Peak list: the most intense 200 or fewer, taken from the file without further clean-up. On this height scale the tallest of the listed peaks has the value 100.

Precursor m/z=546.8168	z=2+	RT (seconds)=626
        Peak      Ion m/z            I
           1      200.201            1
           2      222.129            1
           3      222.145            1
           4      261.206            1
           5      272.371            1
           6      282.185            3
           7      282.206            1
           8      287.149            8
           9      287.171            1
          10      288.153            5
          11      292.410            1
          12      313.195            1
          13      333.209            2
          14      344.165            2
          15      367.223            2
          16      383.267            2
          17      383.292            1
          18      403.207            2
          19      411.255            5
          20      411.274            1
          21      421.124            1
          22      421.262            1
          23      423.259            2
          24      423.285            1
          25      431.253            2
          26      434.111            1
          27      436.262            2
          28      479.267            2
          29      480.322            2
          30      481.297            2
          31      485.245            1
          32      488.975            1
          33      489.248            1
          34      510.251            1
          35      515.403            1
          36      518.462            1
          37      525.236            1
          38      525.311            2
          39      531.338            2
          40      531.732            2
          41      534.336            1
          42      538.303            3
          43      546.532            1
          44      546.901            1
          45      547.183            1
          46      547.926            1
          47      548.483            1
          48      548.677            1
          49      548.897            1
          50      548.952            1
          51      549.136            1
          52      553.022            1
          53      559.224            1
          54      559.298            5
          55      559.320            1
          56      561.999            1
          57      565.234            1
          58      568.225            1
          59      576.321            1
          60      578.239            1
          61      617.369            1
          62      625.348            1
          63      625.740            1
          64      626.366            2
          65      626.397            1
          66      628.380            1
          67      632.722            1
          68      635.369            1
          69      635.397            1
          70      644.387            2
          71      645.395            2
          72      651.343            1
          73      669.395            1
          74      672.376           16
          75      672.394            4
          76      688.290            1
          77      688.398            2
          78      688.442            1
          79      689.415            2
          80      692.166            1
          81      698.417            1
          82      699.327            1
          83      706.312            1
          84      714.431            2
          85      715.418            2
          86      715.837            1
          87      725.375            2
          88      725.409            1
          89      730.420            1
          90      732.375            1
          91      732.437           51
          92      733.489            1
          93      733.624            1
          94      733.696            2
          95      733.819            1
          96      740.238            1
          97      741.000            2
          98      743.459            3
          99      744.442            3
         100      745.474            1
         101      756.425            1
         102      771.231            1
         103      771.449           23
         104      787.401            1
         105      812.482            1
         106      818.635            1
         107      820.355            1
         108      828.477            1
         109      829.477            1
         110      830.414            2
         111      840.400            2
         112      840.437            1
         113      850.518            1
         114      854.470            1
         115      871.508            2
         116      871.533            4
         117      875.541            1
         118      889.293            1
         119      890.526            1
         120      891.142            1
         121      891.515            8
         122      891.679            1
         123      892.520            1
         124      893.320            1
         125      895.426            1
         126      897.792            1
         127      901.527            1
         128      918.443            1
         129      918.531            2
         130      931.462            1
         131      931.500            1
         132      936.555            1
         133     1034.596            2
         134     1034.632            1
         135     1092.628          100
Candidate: [Carbamidomethyl]-FRPTLVFR (low)
Fragment annotation: 421.262 is y3; 534.336 is y4; 635.397 is y5; 732.437 is y6; 559.298 is b4; 672.376 is b5; 771.449 is b6; 918.531 is b7; 617.369 is y5-18; 714.431 is y6-18; 715.418 is y6-17; 871.508 is y7-17; 436.262 is y7-17^2; 344.165 is b2-17; 333.209 is a2; 644.387 is a5; 743.459 is a6; 890.526 is a7; 538.303 is prec-17^2; 1092.628 is prec

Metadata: Sampled organism(s): Mus musculus. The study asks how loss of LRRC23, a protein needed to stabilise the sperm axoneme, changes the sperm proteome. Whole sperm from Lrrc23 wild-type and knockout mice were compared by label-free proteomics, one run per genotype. Conditions of this sample: material: sperm; genotype: wild type; extract: urea lysate, trypsin digest. Digestion was done with trypsin. The mass spectrometer was timsTOF Pro.